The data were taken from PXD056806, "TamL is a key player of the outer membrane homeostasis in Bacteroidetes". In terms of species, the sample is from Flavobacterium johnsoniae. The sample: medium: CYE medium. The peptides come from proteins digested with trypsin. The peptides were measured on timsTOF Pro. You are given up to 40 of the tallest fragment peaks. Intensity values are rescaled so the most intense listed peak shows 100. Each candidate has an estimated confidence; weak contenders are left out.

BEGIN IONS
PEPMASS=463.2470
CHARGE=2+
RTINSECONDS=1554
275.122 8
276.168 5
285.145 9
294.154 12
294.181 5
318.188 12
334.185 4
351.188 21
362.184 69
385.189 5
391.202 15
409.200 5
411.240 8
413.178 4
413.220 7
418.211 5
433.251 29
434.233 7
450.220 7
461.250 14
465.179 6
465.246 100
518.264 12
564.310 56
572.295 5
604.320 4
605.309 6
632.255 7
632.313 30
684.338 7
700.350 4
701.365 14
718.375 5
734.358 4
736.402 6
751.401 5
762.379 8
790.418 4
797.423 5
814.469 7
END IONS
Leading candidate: (-18.01)-ELHVGNFK
Match confidence: 90%
PTMs: cyclisation to pyroglutamate on the N-terminus | Molecular formula: C43H64N12O11 | Theoretical neutral mass: 924.4818 Da | Explained intensity: 75%
Peak labels:
m/z 294.181: y2
m/z 465.246: y4
m/z 564.310: y5
m/z 701.365: y6
m/z 351.188: y6++
m/z 814.469: y7
m/z 362.184: b3
m/z 461.250: b4
m/z 518.264: b5
m/z 632.313: b6
m/z 276.168: y2-H2O
m/z 391.202: y3-NH3
m/z 684.338: y6-NH3
m/z 797.423: y7-NH3
m/z 334.185: a3
m/z 433.251: a4
m/z 604.320: a6
m/z 294.154: int. HVG